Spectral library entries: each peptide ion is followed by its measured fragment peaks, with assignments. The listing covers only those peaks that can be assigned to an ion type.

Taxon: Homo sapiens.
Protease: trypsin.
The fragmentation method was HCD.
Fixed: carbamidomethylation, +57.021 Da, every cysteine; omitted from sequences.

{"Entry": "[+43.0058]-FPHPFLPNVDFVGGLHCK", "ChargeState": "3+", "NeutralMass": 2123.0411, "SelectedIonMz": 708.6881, "mass_to_charge": [110.072,120.081,129.102,147.113,157.097,163.086,212.103,217.134,235.120,245.128,307.144,358.212,365.193,382.185,425.195,426.197,444.204,592.321,614.305,671.329,770.401,782.394,917.464,993.489,1032.493,1207.581,1342.646], "ab": [0.27,1.00,0.31,0.09,0.10,0.12,0.22,0.09,0.17,0.21,0.19,0.08,0.08,0.10,0.11,0.30,0.25,0.13,0.09,0.59,0.26,0.31,0.16,0.12,0.21,0.09,0.09], "ion": ["Imm-H","Imm-F","y1-H2O","y1","int(VG)","a1","int(PN)","int(PF-CO)","int(PH)","int(PF)","y2","int(PFL)","int(GGLH)","int(HPF)","b3","int(PNVD)","y3","int(PHPFL)","y5","y6","y7","b6","y8","b8","y9","b10","y12"]}
Confidence in the match: 99%

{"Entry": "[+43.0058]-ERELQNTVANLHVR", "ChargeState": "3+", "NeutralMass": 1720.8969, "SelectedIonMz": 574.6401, "mass_to_charge": [173.055,175.119,198.087,216.098,242.149,274.187,411.245,436.230,448.716,457.720,458.201,524.331,543.288,571.284,638.374,682.316,692.386,699.341,709.410,796.356,808.478,813.384,896.416,897.420,914.427], "ab": [0.09,0.40,0.10,0.13,0.08,0.13,0.22,0.09,0.15,0.11,0.13,0.10,0.08,0.35,0.28,0.09,0.13,0.38,1.00,0.10,0.30,0.24,0.10,0.10,0.15], "ion": ["b1","y1","int(NT-H2O)","int(NT)","int(LQ)","y2","y3","int(ANLH)","b7-H2O^2","b7^2","b3","y4","a4","b4","y5","b5-NH3","y6-NH3","b5","y6","b6-NH3","y7","b6","b7-H2O","b7-H2O 13C","b7"]}
Confidence in the match: 99%